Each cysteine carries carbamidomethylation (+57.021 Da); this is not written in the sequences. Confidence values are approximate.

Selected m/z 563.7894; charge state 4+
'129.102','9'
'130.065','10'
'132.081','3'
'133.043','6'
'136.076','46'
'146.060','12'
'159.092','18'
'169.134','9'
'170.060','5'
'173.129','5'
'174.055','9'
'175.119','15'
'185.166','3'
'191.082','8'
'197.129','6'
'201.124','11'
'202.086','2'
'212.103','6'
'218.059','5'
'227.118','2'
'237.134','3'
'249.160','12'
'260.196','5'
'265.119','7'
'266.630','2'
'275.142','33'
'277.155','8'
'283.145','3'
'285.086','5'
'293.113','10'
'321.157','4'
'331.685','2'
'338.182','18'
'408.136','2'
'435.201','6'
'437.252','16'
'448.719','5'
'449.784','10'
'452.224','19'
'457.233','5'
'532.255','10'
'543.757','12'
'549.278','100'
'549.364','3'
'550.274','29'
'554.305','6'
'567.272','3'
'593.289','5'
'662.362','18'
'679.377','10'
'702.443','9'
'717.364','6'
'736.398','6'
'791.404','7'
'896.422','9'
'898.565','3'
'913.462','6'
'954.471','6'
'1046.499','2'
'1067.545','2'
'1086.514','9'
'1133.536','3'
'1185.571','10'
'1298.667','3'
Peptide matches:
1. SLHVLEGCW(+3.99)VLYELPNYR	fairly confident, 90%
Precursor error: +8.4 ppm
Matched intensity: 73%
Bonds covered: 14 of 17
From protein: Gamma-crystallin C (CRYGC, P07315)
Taxon: Homo sapiens
Order not fixed by the main ion series: S1-L2, L5-E6, N16-Y17
Fragment assignments: 549.278 is y(4); 136.076 is imm. Y; 275.142 is y(4)^2; 452.224 is y(3); 338.182 is b(3); 662.362 is y(5); 159.092 is imm. W; 437.252 is b(4); 175.119 is y(1); 249.160 is internal LY-CO; 543.757 is b(9)^2; 201.124 is b(2); 1185.571 is b(10); 293.113 is internal YE; 532.255 is y(4)-NH3; 679.377 is b(6); 1086.514 is b(9); 896.422 is b(8); 277.155 is internal LY; 265.119 is internal YE-CO; 791.404 is y(6); 212.103 is internal PN; 133.043 is imm. C(cam); 954.471 is y(7); 736.398 is b(7); 435.201 is y(3)-NH3; 173.129 is a(2); 218.059 is internal GC; 593.289 is b(10)^2; 448.719 is b(8)^2; 321.157 is y(2)-NH3; 1298.667 is b(11); 237.134 is internal HV; 266.630 is y(4)-NH3^2; 408.136 is internal GCW(+3.99); 1067.545 is y(8); 331.685 is y(5)^2

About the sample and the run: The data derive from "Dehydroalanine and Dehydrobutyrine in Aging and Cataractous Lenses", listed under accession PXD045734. This one is from Homo sapiens. Sample conditions: material: lens fiber cells; extract: urea-soluble fraction; lens region: inner nucleus. Proteolysis was carried out with trypsin. The peptide ions were fragmented by HCD; the mass spectrometer was Q Exactive.